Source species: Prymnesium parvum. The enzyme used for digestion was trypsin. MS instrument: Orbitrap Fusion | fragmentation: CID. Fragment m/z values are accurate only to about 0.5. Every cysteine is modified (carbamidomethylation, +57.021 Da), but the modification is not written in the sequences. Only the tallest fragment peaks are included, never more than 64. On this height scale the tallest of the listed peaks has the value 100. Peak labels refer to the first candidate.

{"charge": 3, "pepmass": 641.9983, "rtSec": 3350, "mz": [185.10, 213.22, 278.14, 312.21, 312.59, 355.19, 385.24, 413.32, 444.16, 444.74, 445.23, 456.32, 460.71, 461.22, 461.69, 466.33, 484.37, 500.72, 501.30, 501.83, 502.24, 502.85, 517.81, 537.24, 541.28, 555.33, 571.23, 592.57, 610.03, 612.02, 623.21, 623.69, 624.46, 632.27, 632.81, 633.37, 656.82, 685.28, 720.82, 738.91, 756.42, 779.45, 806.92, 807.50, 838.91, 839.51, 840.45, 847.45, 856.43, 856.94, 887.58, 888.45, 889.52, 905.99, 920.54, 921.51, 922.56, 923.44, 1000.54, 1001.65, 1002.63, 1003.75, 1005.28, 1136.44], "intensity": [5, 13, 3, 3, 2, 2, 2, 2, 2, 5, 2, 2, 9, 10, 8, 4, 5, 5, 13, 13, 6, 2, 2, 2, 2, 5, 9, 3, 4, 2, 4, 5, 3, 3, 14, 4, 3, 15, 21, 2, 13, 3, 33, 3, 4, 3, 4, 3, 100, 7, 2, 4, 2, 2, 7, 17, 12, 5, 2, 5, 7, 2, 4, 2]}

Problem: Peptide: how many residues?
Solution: Residue count: 18.

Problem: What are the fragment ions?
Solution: 856.43 -> y16++, 806.92 -> y15++, 720.82 -> y13++, 685.28 -> y12++, 756.42 -> y14++, 213.22 -> b2, 555.33 -> b6, 484.37 -> b5, 466.33 -> b5-H2O, 312.21 -> b3, 656.82 -> y11++, 905.99 -> y17++, 413.32 -> b4

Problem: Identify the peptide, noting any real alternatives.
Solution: LVVTAAGYDHDQLVSHAK (99%)